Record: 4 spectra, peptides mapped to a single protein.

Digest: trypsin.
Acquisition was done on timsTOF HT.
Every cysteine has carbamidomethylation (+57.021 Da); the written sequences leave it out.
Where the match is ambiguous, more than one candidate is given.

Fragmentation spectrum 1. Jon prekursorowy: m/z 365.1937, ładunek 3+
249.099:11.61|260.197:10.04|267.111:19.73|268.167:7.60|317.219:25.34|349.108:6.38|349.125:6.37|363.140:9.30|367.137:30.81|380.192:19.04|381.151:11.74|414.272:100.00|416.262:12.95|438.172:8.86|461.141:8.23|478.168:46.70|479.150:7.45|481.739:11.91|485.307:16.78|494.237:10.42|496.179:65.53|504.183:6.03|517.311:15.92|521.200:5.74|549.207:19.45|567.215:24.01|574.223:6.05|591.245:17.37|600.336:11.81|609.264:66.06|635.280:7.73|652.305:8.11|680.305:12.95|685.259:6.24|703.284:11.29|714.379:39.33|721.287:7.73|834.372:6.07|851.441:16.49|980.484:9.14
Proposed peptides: {"IEHNDAPGLK": "99%"}
Ion assignments: y2 260.197, y3 317.219, y4 414.272, y5 485.307, y6 600.336, y7 714.379, y8 851.441, y9 980.484, b3 380.192, b4 494.237, b5 609.264, b6 680.305, b8 834.372, y9-H2O^2 481.739, a6 652.305, internal EH-H2O 249.099, internal EH 267.111, internal PGL 268.167, internal EHN-H2O 363.140, internal HND 367.137, internal EHN 381.151, internal HNDA 438.172, internal EHND 496.179

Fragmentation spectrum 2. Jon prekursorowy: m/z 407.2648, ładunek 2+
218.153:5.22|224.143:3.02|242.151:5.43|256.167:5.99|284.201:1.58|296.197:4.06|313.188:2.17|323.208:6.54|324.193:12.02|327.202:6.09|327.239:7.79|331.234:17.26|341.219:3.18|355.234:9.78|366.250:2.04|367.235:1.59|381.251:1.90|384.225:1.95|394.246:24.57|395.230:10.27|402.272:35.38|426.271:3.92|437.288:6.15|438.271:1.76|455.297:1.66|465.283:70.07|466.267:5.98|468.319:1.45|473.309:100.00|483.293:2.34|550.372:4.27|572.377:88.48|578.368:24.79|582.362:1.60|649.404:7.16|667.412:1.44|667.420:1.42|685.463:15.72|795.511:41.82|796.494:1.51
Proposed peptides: {"QLVAAIAK": "99%"}
Ion assignments: y2 218.153, y3 331.234, y4 402.272, y5 473.309, y6 572.377, y7 685.463, b2 242.151, b3 341.219, b5 483.293, b7 667.412, b2-H2O 224.143, b3-H2O 323.208, b3-NH3 324.193, b4-H2O 394.246, b4-NH3 395.230, b5-H2O 465.283, b5-NH3 466.267, b6-H2O 578.368, b7-H2O 649.404, a5 455.297, internal AAI 256.167, internal AAIA 327.202, internal LVAA 355.234

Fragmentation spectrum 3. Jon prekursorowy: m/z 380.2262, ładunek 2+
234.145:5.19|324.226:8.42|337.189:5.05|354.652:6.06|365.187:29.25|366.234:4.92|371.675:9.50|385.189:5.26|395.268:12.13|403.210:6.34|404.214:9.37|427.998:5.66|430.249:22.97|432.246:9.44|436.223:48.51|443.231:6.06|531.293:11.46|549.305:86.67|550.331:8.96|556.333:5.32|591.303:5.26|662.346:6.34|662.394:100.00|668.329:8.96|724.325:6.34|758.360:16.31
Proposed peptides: {"PLLAMSK": "99%"}
Ion assignments: y2 234.145, y3 365.187, y4 436.223, y5 549.305, y6 662.394, b3 324.226, b4 395.268, y5-H2O 531.293

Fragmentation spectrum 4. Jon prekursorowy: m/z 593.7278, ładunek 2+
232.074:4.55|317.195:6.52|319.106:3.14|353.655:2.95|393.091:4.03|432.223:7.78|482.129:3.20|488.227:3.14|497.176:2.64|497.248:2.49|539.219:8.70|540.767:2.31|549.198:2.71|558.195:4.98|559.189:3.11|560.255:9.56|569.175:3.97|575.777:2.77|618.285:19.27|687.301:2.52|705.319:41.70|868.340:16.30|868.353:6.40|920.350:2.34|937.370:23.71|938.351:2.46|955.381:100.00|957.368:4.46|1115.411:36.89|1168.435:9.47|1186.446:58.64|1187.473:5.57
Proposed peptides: {"ACSM(+31.99)SGEDAAR": "90%"}
Ion assignments: y3 317.195, y4 432.223, y6 618.285, y7 705.319, y8 868.340, y9 955.381, y10 1115.411, b2 232.074, b3 319.106, b4 482.129, b5 569.175, y7-H2O 687.301, y9-H2O 937.370, y9-NH3 938.351, y10-H2O^2 549.198, prec 1186.446

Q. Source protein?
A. Uncharacterized protein (A0A6M4B9T0, Pseudomonas phage).

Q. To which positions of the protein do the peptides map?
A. ACSMSGEDAAR (126-136), PLLAMSK (298-304), QLVAAIAK (367-374), IEHNDAPGLK (596-605).

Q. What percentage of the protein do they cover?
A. A total of 36 of 765 residues (5%).